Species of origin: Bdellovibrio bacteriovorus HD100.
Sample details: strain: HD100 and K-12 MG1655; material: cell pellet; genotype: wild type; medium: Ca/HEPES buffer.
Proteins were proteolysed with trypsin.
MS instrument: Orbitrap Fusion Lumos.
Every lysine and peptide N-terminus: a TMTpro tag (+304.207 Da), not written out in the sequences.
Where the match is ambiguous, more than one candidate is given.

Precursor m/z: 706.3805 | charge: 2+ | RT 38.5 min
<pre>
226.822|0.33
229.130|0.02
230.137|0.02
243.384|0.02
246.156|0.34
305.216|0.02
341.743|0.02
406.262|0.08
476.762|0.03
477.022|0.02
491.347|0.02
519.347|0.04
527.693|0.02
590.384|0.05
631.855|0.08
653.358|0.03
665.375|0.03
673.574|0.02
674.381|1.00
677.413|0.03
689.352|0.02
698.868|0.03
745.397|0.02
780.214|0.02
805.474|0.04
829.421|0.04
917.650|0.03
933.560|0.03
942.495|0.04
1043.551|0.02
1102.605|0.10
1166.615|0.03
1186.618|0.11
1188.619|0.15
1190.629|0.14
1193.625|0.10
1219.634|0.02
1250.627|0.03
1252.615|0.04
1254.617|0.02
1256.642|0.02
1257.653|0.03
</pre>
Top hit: TIASQM(+15.99)VDAR
Confidence: firm, 99%
Next best: none
Modifications: oxidation on M6; Calculated monoisotopic mass: 1410.7462 Da; Error: +0.2 ppm; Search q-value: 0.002; Source protein: DNA topoisomerase 1 (topA, Q6MP96); Protein positions: 410-419; Protein's organism: Bdellovibrio bacteriovorus; Observed mass: 1410.746 Da; Order taken from the database: M6-D8, A9-R10
Explained peaks:
| m/z | ion |
|---|---|
| 246.156 | y2 |
| 406.262 | b1 |
| 519.347 | b2 |
| 590.384 | b3 |
| 677.413 | b4 |
| 805.474 | b5 |
| 1166.615 | b8 |
| 229.130 | y2-NH3 |
| 829.421 | y8-CH4SO |
| 942.495 | y9-CH4SO |
| 1102.605 | b8-CH4SO |
| 1219.634 | b9-H2O |
| 491.347 | a2 |
| 674.381 | prec-CH4SO++ |
| 305.216 | whole tag |